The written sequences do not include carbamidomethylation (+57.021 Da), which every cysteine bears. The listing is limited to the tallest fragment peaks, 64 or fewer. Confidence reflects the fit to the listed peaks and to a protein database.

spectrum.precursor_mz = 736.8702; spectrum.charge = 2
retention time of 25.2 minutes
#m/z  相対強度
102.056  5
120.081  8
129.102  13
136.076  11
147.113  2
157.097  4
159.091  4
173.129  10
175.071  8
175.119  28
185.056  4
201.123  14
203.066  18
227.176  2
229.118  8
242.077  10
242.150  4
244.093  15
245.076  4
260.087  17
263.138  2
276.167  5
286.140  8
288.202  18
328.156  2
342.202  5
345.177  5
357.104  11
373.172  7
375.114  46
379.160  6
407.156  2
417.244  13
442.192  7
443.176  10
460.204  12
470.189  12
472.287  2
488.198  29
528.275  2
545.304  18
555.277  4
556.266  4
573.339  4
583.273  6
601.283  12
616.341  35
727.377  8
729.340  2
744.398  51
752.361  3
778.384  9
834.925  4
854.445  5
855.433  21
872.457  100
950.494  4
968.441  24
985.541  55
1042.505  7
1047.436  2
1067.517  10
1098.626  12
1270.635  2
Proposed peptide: DSGDLLQQAQEIR
P(correct): 99%
Modified residues: none; Chemical formula: C60H101N19O24; Error: -0.6 ppm; Intensity explained: 76%; Backbone bonds with an ion: 11 of 12; Species: Homo sapiens; Observed mass: 1471.726 Da; Order not fixed by the main ion series: D1-S2
Ion assignments:
mz,ion
175.119,y(1)
288.202,y(2)
417.244,y(3)
545.304,y(4)
616.341,y(5)
744.398,y(6)
872.457,y(7)
985.541,y(8)
1098.626,y(9)
203.066,b(2)
260.087,b(3)
375.114,b(4)
488.198,b(5)
601.283,b(6)
729.340,b(7)
528.275,y(4)-NH3
727.377,y(6)-NH3
854.445,y(7)-H2O
855.433,y(7)-NH3
185.056,b(2)-H2O
242.077,b(3)-H2O
357.104,b(4)-H2O
470.189,b(5)-H2O
583.273,b(6)-H2O
175.071,a(2)
460.204,a(5)
201.123,int(DL-CO)
227.176,int(LL)
229.118,int(DL)
242.150,int(LQ)
286.140,int(GDL)
342.202,int(DLL)
373.172,int(SGDL)
102.056,imm. E

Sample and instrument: The material is from Homo sapiens. Sample conditions: run type: fraction series; strain: Hep3B; material: cells; health: hepatocellular carcinoma; method: Q Exactive, data-dependent LC-MS/MS; fraction: fraction 22. Note that fragmentation was by HCD.